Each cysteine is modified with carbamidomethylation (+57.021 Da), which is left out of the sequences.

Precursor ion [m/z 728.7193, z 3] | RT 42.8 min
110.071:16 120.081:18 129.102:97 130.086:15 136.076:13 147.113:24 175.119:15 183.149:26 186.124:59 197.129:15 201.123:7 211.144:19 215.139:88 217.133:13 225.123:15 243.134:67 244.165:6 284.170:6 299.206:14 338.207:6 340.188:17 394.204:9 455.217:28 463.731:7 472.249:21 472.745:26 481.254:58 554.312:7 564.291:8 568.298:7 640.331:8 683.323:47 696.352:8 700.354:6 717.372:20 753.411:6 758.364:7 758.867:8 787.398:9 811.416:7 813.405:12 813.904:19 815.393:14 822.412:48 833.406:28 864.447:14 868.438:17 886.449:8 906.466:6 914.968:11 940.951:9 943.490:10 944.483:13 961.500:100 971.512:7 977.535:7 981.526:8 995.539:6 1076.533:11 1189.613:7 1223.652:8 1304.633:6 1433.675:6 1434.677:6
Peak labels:
ion	m/z
y1 +K	147.113
y2 +H	284.170
y4 +RN	554.312
y5 +Y	717.372
y6 +F	864.447
y7 +P	961.500
y7++	481.254
y8 +D	1076.533
y9 +L	1189.613
y10 +D	1304.633
y11 +E	1433.675
y13++ +PL	822.412
y14++ +K	886.449
y15++ +G	914.968
y16++ +I	971.512
b2 +EL	243.134
b9	995.539
b11 +LD	1223.652
y1-H2O	129.102
y1-NH3	130.086
y5-NH3	700.354
y7-NH3	944.483
y7-NH3++	472.745
y13-H2O++	813.405
y13-NH3++	813.904
y15-NH3++	906.466
b2-H2O	225.123
b3-H2O	338.207
b9-H2O	977.535
a2	215.139
internal-PL-CO	183.149
internal-GK	186.124
internal-PL	211.144
internal-IGK	299.206
internal-PLE	340.188
internal-PFYR	564.291
internal-PLEDL	568.298
internal-PLEDLD	683.323
internal-PFYRNH	815.393
imm H	110.071
imm F	120.081
imm Y	136.076
y11 iso1	1434.677
Interpretation: ELIGKPLEDLDPFYRNHK - 99%
Molecular formula: C100H154N26O29; Error: -0.7 ppm; Neutral mass: 2183.136 Da

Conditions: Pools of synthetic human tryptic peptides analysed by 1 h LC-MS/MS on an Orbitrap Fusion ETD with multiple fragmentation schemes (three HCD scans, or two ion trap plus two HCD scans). Fragmentation type: HCD. Source: synthetic peptides.